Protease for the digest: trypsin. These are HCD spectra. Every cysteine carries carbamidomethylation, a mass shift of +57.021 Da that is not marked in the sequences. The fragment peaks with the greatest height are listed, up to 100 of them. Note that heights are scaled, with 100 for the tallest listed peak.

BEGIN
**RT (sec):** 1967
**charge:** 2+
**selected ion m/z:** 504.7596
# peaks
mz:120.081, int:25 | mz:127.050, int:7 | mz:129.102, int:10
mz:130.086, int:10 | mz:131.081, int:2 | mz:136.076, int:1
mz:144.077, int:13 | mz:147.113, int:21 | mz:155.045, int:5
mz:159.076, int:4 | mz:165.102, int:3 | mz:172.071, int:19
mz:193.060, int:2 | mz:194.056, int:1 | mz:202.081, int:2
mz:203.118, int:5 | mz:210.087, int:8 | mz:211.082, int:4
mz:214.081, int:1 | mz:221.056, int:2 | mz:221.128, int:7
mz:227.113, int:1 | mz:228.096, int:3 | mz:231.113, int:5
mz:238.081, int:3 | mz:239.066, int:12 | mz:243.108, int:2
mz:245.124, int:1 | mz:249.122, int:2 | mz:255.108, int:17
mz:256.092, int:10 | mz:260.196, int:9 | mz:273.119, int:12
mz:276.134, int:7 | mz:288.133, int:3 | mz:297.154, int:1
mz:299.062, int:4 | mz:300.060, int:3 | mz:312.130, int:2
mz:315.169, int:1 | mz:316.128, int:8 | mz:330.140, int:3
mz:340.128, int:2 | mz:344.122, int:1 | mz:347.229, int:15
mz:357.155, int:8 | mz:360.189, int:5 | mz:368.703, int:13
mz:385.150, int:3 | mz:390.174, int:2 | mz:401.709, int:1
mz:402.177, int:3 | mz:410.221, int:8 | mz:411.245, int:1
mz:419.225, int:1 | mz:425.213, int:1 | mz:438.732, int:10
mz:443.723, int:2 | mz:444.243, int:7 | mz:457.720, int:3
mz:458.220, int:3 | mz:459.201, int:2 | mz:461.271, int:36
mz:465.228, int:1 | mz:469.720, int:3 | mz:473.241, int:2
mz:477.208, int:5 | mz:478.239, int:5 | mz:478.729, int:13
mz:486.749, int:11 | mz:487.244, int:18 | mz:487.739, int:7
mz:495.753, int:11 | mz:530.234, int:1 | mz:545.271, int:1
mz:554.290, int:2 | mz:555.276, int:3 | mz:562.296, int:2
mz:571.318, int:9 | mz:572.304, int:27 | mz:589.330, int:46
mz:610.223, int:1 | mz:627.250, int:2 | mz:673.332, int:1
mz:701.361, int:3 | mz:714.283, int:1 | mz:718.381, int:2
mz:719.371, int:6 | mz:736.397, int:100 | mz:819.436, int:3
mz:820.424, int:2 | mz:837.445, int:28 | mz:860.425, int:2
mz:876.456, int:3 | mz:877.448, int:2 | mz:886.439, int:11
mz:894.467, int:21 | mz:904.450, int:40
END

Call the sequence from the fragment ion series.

The 2+ precursor ion, m/z 504.7596, has neutral mass 1007.505 Da.

The y series goes from the C-terminus, and its starting value is water plus a proton (19.018):
y1 147.113: +128.095 = K
y2 260.196: +113.083 = L/I
y3 347.229: +87.033 = S
y4 461.271: +114.042 = N
y5 589.330: +128.059 = Q
y6 736.397: +147.067 = F
y7 837.445: +101.048 = T
y8 894.467: +57.022 = G
What is left from the last y ion to MH+: 114.04 = N

b ladder, starting at 1.007 for a proton, read from the N-terminus:
b2 172.071: +171.064 = tentatively G + N, order unknown
b3 273.119: +101.048 = T

So the match is NGTFQNSLK, and its mass works out to 1007.504 Da. Telling L from I takes more than these masses.

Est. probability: 0.99
Matched peaks: y1 = 147.113 | y2 = 260.196 | y3 = 347.229 | y4 = 461.271 | y5 = 589.330 | y6 = 736.397 | y6++ = 368.703 | y7 = 837.445 | y7++ = 419.225 | y8 = 894.467 | b2 = 172.071 | b3 = 273.119 | y1-H2O = 129.102 | y1-NH3 = 130.086 | y4-NH3 = 444.243 | y5-H2O = 571.318 | y5-NH3 = 572.304 | y6-H2O = 718.381 | y6-NH3 = 719.371 | y6-NH3++ = 360.189 | y7-H2O = 819.436 | y7-NH3 = 820.424 | y7-H2O++ = 410.221 | y8-H2O = 876.456 | y8-NH3 = 877.448 | y8-H2O++ = 438.732 | b2-NH3 = 155.045 | b3-H2O = 255.108 | b3-NH3 = 256.092 | b4-H2O = 402.177 | b5-H2O = 530.234 | a2 = 144.077 | a3 = 245.124 | p-H2O++ = 495.753 | int(GT-CO) = 131.081 | int(GT) = 159.076 | int(NS) = 202.081 | int(TF-CO) = 221.128 | int(TF-H2O) = 231.113 | int(QN) = 243.108 | int(TF) = 249.122 | int(FQ) = 276.134 | int(QNS-H2O) = 312.130 | int(QNS) = 330.140 | int(FQN) = 390.174 | int(FQNS) = 477.208 | imm. F = 120.081